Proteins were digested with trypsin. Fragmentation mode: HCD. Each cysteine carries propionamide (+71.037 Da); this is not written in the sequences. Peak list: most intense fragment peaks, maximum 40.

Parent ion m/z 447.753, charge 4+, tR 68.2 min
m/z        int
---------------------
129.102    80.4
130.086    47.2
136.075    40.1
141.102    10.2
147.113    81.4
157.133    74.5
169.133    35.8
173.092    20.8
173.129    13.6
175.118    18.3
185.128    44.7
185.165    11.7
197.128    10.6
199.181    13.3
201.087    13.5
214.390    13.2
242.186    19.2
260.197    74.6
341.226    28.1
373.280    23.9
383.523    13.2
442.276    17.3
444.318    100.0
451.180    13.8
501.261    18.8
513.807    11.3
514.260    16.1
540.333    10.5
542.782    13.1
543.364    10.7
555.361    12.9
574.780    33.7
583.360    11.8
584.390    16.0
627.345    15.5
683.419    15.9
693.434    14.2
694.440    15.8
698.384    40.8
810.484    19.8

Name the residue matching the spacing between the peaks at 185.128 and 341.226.
They sit 156.098 apart, and that matches arginine (R) (residue mass 156.101).

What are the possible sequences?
{"ALRLEDM(ox)RM(ox)PVALLK": "99%"}

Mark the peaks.
129.102 is y1-H2O, 130.086 is y1-NH3, 147.113 is y1, 157.133 is a2, 169.133 is internal PV-CO, 185.128 is b2, 197.128 is internal PV, 242.186 is y2-H2O, 260.197 is y2, 341.226 is b3, 373.280 is y3, 383.523 is b9 3+, 444.318 is y4, 451.180 is internal M(ox)RM(ox), 501.261 is b8 2+, 514.260 is internal RLED, 555.361 is a5, 574.780 is b9 2+, 583.360 is b5, 698.384 is b6

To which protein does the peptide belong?
Ribulose bisphosphate carboxylase large chain (rbcL, G9FID8, Phaeocystis antarctica), residues 136 to 150; it is shared, with other genes numbering 1.

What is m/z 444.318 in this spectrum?
The signal at m/z 444.318 is annotated y4: the last 4 residues (ALLK), charge 1+.

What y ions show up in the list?
y1, y2, y3 and y4.